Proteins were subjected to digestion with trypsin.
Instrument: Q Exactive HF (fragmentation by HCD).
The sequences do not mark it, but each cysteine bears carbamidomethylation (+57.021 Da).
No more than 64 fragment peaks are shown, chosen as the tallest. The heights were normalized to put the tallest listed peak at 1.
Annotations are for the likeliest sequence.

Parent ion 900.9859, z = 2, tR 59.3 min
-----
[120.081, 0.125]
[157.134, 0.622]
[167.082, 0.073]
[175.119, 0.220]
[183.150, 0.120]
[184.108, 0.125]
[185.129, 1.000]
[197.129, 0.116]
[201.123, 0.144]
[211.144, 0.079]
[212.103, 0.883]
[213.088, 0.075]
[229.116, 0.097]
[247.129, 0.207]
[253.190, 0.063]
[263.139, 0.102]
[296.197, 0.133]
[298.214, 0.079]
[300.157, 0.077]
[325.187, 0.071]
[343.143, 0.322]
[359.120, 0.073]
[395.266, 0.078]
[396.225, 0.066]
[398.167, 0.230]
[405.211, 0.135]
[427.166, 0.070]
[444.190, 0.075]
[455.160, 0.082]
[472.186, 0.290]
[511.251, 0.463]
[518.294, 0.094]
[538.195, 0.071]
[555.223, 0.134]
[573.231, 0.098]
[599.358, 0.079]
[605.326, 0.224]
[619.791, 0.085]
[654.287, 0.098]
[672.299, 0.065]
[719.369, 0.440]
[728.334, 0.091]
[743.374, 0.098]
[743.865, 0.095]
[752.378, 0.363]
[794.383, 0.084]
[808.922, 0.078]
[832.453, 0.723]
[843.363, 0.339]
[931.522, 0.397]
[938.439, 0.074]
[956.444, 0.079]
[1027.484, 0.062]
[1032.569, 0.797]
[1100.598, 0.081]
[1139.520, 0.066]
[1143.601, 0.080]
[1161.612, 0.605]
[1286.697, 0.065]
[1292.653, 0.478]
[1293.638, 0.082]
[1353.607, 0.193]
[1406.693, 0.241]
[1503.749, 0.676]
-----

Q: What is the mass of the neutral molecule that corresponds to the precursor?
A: It is 1799.957 Da, since (m/z − 1.00728) × 2 gives that value.

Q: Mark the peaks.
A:
175.119 y1
405.211 y3
518.294 y4
605.326 y5
719.369 y6
832.453 y7
931.522 y8
1032.569 y9
1161.612 y10
1292.653 y11
1406.693 y12
1503.749 y13
752.378 y13++
808.922 y14++
185.129 b2
298.214 b3
395.266 b4
1143.601 y10-H2O
743.374 y13-H2O++
743.865 y13-NH3++
157.134 a2
183.150 LP-CO internal
184.108 PN-CO internal
201.123 TV internal
211.144 LP internal
212.103 PN internal
325.187 LPN internal
343.143 PNM internal
472.186 PNME internal
573.231 PNMET internal
672.299 PNMETV internal

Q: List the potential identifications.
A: ALLPNMETVLNSLTER, probability 90%